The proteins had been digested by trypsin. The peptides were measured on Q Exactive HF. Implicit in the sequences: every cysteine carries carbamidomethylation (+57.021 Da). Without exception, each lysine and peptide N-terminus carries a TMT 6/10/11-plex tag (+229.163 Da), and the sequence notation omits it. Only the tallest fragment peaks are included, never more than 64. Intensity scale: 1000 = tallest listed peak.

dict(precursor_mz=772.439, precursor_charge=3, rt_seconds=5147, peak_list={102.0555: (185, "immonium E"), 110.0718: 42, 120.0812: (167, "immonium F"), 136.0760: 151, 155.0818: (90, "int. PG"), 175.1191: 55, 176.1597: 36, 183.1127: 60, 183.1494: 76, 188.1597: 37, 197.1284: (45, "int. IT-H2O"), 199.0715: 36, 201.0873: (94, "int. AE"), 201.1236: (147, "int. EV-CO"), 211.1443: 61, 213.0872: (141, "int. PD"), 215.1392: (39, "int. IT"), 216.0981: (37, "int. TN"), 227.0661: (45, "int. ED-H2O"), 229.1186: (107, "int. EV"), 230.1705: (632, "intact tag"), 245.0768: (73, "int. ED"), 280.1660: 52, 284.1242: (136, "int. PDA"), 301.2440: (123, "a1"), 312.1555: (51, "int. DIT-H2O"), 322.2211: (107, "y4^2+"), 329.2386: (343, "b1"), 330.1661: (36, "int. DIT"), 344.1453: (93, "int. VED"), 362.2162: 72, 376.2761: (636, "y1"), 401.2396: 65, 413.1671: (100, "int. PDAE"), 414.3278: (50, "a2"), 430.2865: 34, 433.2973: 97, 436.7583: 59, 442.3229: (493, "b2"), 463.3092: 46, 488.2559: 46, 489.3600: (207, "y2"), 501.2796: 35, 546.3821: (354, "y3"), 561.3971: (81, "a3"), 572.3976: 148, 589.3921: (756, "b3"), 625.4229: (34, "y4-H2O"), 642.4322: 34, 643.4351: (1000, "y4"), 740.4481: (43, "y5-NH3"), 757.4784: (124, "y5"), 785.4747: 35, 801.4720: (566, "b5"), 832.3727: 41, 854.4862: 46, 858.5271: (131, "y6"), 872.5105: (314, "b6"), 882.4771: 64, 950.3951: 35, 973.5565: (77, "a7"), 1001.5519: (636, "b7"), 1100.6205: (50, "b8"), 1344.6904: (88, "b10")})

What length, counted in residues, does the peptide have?
Number of residues: 17.

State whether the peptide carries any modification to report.
None to report.

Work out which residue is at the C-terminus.
Lysine, K.

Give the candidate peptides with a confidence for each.
#1 VIFPDAEVEDITNPGLK 99%

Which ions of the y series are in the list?
y1, y2, y3, y4, y5 and y6.

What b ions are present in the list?
b1, b2, b3, b5, b6, b7, b8 and b10.

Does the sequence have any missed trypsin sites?
Missed sites: 0.